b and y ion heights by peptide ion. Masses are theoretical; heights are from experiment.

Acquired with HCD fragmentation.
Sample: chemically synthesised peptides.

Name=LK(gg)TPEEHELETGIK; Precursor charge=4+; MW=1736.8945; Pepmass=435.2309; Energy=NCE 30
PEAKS
* 147.1128 | 81 "y1+"
* 159.1128 | 3 "y3++"
* 178.6183 | 3 "b2++"
* 260.1969 | 22 "y2+"
* 317.2183 | 25 "y3+"
* 356.2292 | 26 "b2+"
* 418.2660 | 44 "y4+"
* 427.8822 | 25 "y11+++"
* 457.2769 | 17 "b3+"
* 461.5648 | 5 "y12+++"
* 463.7507 | 18 "y8++"
* 475.2405 | 6 "b7++"
* 528.2720 | 10 "y9++"
* 539.7618 | 9 "b8++"
* 547.3086 | 17 "y5+"
* 592.7933 | 18 "y10++"
* 596.3038 | 5 "b9++"
* 641.3197 | 100 "y11++"
* 660.3926 | 26 "y6+"
* 660.8251 | 4 "b10++"
* 691.8436 | 27 "y12++"
* 789.4352 | 22 "y7+"
* 926.4942 | 19 "y8+"
* 1055.5367 | 9 "y9+"
* 1184.5793 | 4 "y10+"

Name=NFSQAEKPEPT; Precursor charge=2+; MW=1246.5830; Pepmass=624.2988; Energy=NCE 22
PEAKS
* 217.1183 | 69 "y2+"
* 262.1186 | 79 "b2+"
* 346.1609 | 1 "y3+"
* 349.1506 | 12 "b3+"
* 443.2137 | 18 "y4+"
* 450.2271 | 3 "y8++"
* 477.2092 | 9 "b4+"
* 493.7431 | 15 "y9++"
* 516.2433 | 2 "b9++"
* 548.2463 | 17 "b5+"
* 564.7697 | 7 "b10++"
* 567.2773 | 11 "y10++"
* 571.3086 | 24 "y5+"
* 677.2889 | 14 "b6+"
* 700.3512 | 28 "y6+"
* 771.3883 | 50 "y7+"
* 805.3839 | 8 "b7+"
* 899.4469 | 25 "y8+"
* 902.4366 | 2 "b8+"
* 986.4789 | 100 "y9+"
* 1031.4792 | 48 "b9+"

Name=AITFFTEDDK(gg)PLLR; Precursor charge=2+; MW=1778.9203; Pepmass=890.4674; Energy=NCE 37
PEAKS
* 175.1190 | 25 "y1+"
* 185.1284 | 39 "b2+"
* 286.1761 | 35 "b3+"
* 288.2030 | 6 "y2+"
* 498.3398 | 56 "y4+"
* 740.4777 | 100 "y5+"
* 855.5047 | 43 "y6+"
* 970.5316 | 43 "y7+"
* 1099.5742 | 39 "y8+"
* 1200.6219 | 87 "y9+"
* 1347.6903 | 54 "y10+"
* 1494.7587 | 21 "y11+"
* 1595.8064 | 15 "y12+"

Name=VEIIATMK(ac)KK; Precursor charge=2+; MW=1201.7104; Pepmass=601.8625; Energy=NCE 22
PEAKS
* 147.1128 | 14 "y1+"
* 229.1183 | 57 "b2+"
* 275.2078 | 4 "y2+"
* 342.2024 | 54 "b3+"
* 431.2650 | 13 "y7++"
* 445.3133 | 3 "y3+"
* 455.2864 | 11 "b4+"
* 487.8070 | 100 "y8++"
* 526.3235 | 9 "b5+"
* 552.3283 | 21 "y9++"
* 576.3538 | 10 "y4+"
* 627.3712 | 4 "b6+"
* 677.4014 | 36 "y5+"
* 748.4386 | 71 "y6+"
* 861.5226 | 63 "y7+"
* 928.5172 | 3 "b8+"
* 974.6067 | 36 "y8+"

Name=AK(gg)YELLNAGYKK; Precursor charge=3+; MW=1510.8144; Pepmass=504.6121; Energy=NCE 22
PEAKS
* 147.1128 | 7 "y1+"
* 275.2078 | 2 "y2+"
* 283.6685 | 7 "y5++"
* 303.6477 | 3 "b4++"
* 314.1823 | 15 "b2+"
* 340.6899 | 28 "y6++"
* 360.1898 | 5 "b5++"
* 397.2320 | 14 "y7++"
* 416.7318 | 12 "b6++"
* 438.2711 | 2 "y3+"
* 453.7740 | 13 "y8++"
* 473.7533 | 10 "b7++"
* 477.2456 | 3 "b3+"
* 495.2926 | 35 "y4+"
* 509.2718 | 10 "b8++"
* 518.2953 | 8 "y9++"
* 566.3297 | 29 "y5+"
* 599.8270 | 100 "y10++"
* 606.2882 | 21 "b4+"
* 680.3726 | 70 "y6+"
* 683.3617 | 2 "b11++"
* 719.3723 | 80 "b5+"
* 720.8959 | 12 "y11++"
* 793.4567 | 11 "y7+"
* 832.4564 | 22 "b6+"
* 906.5407 | 4 "y8+"
* 946.4993 | 4 "b7+"
* 1237.6212 | 2 "b10+"

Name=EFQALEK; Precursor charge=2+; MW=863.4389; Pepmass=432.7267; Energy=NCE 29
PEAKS
* 147.1128 | 82 "y1+"
* 276.1554 | 41 "y2+"
* 389.2395 | 39 "y3+"
* 460.2766 | 100 "y4+"
* 588.3351 | 40 "y5+"
* 735.4036 | 24 "y6+"

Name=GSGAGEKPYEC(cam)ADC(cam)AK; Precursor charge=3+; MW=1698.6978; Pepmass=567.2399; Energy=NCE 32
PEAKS
* 145.0608 | 26 "b2+"
* 147.1128 | 8 "y1+"
* 202.0822 | 11 "b3+"
* 218.1499 | 6 "y2+"
* 273.1194 | 7 "b4+"
* 362.6413 | 6 "y6++"
* 378.1806 | 19 "y3+"
* 493.2075 | 18 "y4+"
* 557.2206 | 18 "y9++"
* 564.2446 | 23 "y5+"
* 621.2681 | 28 "y10++"
* 685.7894 | 4 "y11++"
* 714.3001 | 70 "y12++"
* 724.2753 | 34 "y6+"
* 749.8187 | 22 "y13++"
* 778.3294 | 67 "y14++"
* 847.3945 | 2 "b9+"
* 853.3179 | 15 "y7+"
* 1016.3812 | 9 "y8+"
* 1113.4340 | 100 "y9+"
* 1241.5289 | 3 "y10+"

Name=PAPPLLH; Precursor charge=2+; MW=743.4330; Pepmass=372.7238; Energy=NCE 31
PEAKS
* 156.0768 | 80 "y1+"
* 169.0972 | 42 "b2+"
* 240.1525 | 10 "y4++"
* 266.1499 | 5 "b3+"
* 269.1608 | 36 "y2+"
* 288.6788 | 72 "y5++"
* 363.2027 | 2 "b4+"
* 382.2449 | 8 "y3+"
* 476.2867 | 4 "b5+"
* 479.2976 | 78 "y4+"
* 576.3504 | 100 "y5+"
* 589.3708 | 2 "b6+"
* 647.3875 | 10 "y6+"

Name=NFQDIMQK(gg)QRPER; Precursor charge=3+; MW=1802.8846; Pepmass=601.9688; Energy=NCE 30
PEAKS
* 175.1190 | 3 "y1+"
* 262.1186 | 8 "b2+"
* 343.1906 | 2 "y5++"
* 390.1772 | 4 "b3+"
* 401.2143 | 3 "y3+"
* 464.2596 | 3 "y6++"
* 505.2041 | 2 "b4+"
* 528.2889 | 8 "y7++"
* 593.8091 | 24 "y8++"
* 650.3511 | 26 "y9++"
* 707.8646 | 76 "y10++"
* 771.8939 | 100 "y11++"
* 845.4281 | 7 "y12++"

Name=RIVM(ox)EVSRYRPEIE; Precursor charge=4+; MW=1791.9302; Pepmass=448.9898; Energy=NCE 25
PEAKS
* 148.0604 | 20 "y1+"
* 258.6518 | 6 "b4++"
* 270.1924 | 20 "b2+"
* 323.1731 | 2 "b5++"
* 369.2609 | 37 "b3+"
* 436.2398 | 1 "b10+++"
* 468.5907 | 1 "b11+++"
* 475.5661 | 1 "y11+++"
* 487.2399 | 1 "y4+"
* 508.5889 | 1 "y12+++"
* 511.6049 | 100 "b12+++"
* 516.2963 | 6 "b4+"
* 525.2723 | 20 "y8++"
* 549.2996 | 55 "b13+++"
* 574.8066 | 19 "y9++"
* 575.8055 | 3 "b9++"
* 639.3279 | 40 "y10++"
* 645.3389 | 6 "b5+"
* 712.8456 | 15 "y11++"

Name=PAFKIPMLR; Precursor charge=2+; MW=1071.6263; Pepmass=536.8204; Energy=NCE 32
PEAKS
* 169.0972 | 46 "b2+"
* 175.1190 | 13 "y1+"
* 316.1656 | 18 "b3+"
* 379.2413 | 4 "y6++"
* 444.2605 | 19 "b4+"
* 452.7755 | 9 "y7++"
* 488.2940 | 16 "y8++"
* 516.2963 | 100 "y4+"
* 557.3446 | 14 "b5+"
* 629.3803 | 53 "y5+"
* 757.4753 | 38 "y6+"
* 898.5219 | 4 "b8+"
* 904.5437 | 45 "y7+"
* 975.5808 | 18 "y8+"

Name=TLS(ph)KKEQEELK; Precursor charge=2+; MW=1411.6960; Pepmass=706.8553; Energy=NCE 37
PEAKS
* 147.1128 | 94 "y1+"
* 215.1390 | 26 "b2+"
* 260.1969 | 80 "y2+"
* 516.2902 | 23 "y8++"
* 646.3406 | 26 "y5+"
* 775.3832 | 77 "y6+"
* 903.4782 | 100 "y7+"
* 1031.5731 | 40 "y8+"

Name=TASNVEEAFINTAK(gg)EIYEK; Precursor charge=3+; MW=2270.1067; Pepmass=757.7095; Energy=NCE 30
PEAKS
* 147.1128 | 31 "y1+"
* 173.0921 | 100 "b2+"
* 260.1241 | 20 "b3+"
* 276.1554 | 20 "y2+"
* 374.1670 | 16 "b4+"
* 439.2187 | 40 "y3+"
* 462.2453 | 5 "y6++"
* 473.2354 | 14 "b5+"
* 497.7638 | 5 "y7++"
* 548.2877 | 10 "y8++"
* 552.3028 | 21 "y4+"
* 602.2780 | 6 "b6+"
* 605.3091 | 15 "y9++"
* 661.8512 | 13 "y10++"
* 681.3454 | 36 "y5+"
* 735.3854 | 17 "y11++"
* 770.9039 | 17 "y12++"
* 802.3577 | 6 "b8+"
* 835.4252 | 16 "y13++"
* 899.9465 | 39 "y14++"
* 923.4833 | 42 "y6+"
* 994.5204 | 41 "y7+"
* 1050.0182 | 25 "y17++"
* 1095.5681 | 37 "y8+"
* 1209.6110 | 92 "y9+"
* 1322.6951 | 38 "y10+"
* 1469.7634 | 21 "y11+"
* 1540.8005 | 12 "y12+"
* 1669.8431 | 6 "y13+"

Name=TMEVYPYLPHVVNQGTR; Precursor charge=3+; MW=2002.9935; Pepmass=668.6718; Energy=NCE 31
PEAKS
* 175.1190 | 3 "y1+"
* 233.0954 | 34 "b2+"
* 362.1380 | 34 "b3+"
* 455.7463 | 16 "y8++"
* 461.2065 | 4 "b4+"
* 461.2467 | 5 "y4+"
* 504.2727 | 38 "y9++"
* 560.8147 | 11 "y10++"
* 575.2896 | 7 "y5+"
* 642.3464 | 4 "y11++"
* 674.3580 | 16 "y6+"
* 690.8727 | 56 "y12++"
* 772.4044 | 30 "y13++"
* 773.4265 | 20 "y7+"
* 821.9387 | 4 "y14++"
* 886.4600 | 9 "y15++"
* 910.4854 | 8 "y8+"
* 1007.5381 | 100 "y9+"
* 1120.6222 | 10 "y10+"
* 1283.6855 | 5 "y11+"
* 1380.7383 | 10 "y12+"